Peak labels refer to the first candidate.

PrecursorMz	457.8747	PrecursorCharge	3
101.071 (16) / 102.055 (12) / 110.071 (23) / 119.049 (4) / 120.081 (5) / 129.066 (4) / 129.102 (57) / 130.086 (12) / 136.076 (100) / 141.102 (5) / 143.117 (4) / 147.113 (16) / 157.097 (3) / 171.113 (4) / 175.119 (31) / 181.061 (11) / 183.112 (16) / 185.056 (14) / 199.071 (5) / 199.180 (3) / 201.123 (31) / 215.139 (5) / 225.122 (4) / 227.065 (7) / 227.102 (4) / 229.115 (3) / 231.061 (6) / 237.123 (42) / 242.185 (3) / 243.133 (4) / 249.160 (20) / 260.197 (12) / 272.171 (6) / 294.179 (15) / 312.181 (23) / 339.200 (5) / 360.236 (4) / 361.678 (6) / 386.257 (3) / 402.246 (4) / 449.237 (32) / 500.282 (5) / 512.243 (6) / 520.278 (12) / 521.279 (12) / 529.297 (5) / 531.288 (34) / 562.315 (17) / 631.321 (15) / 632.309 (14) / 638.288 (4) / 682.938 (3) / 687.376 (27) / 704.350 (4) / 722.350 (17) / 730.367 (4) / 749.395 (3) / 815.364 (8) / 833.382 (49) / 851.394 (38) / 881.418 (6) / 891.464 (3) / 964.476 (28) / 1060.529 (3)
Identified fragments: 175.119 is y1; 312.181 is y2; 449.237 is y3; 225.122 is y3^2; 562.315 is y4; 722.350 is y5; 361.678 is y5^2; 851.394 is y6; 964.476 is y7; 833.382 is y6-H2O; 227.065 is b2-H2O; 102.055 is a1; 215.139 is int. IE-CO; 243.133 is int. IE; 110.071 is immonium H; 136.076 is immonium Y
Best match: EDYIEC[Carbamidomethyl]LHHR [0.99]
Molecular formula: C58H86N18O19S | Theoretical neutral mass: 1370.6037 Da | Cleavages seen: 7 of 9 | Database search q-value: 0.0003 | Protein's organism: Nematostella vectensis | Order not fixed by the main ion series: E1-Y3

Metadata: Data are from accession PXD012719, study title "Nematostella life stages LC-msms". Taxonomy: Nematostella vectensis. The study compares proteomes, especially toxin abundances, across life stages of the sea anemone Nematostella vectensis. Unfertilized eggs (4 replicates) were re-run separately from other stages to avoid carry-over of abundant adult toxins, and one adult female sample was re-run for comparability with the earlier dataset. Digestion enzyme: trypsin. The experiment used Q Exactive as its mass spectrometer. Fragment peaks have been charge-reduced to 1+ wherever their charge could be determined.